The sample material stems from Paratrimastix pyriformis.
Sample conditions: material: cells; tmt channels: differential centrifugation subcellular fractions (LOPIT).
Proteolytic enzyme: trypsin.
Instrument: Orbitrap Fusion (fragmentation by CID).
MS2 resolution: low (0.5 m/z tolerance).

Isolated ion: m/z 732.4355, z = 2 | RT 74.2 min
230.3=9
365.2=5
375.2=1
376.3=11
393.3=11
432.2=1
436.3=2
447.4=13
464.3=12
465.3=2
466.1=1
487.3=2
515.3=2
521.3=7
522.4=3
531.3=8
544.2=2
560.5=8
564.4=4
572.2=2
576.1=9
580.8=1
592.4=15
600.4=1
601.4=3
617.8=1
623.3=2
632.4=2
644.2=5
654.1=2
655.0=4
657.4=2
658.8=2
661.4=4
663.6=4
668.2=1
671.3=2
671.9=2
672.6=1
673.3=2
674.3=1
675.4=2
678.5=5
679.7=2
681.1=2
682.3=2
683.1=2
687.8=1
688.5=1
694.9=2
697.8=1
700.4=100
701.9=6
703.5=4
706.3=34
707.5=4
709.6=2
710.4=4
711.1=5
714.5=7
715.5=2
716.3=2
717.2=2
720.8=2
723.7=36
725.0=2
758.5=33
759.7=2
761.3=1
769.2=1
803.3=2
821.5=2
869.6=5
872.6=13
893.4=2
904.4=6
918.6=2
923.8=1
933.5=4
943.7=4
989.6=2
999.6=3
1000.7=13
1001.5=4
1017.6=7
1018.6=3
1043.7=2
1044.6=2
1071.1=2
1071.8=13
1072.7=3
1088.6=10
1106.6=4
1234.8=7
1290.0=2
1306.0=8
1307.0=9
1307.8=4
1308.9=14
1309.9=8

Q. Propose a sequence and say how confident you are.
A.
1. [TMT6plex]-YAGANPTLAK[TMT6plex] (confident, 99%)

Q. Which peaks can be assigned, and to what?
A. precursor-H2O++ = 723.7, b5 = 706.3, y5 = 758.5, b4 = 592.4, y8 = 1000.7, y6 = 872.6, y2 = 447.4, y9 = 1071.8, b2 = 464.3, y1 = 376.3, b1 = 393.3, b9 = 1088.6, y3 = 560.5, b3 = 521.3, b8 = 1017.6, b7 = 904.4, a1 = 365.2, b5 iso1 = 707.5, y4 = 661.4, y8 iso1 = 1001.5, y7 = 943.7, a4 = 564.4, b8-H2O = 999.6, b3 iso1 = 522.4, y9 iso1 = 1072.7, b8 iso1 = 1018.6, a2 = 436.3, a8 = 989.6, b2 iso1 = 465.3

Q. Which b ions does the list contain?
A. b1, b2, b3, b4, b5, b7, b8 and b9.

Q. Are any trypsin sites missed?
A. None.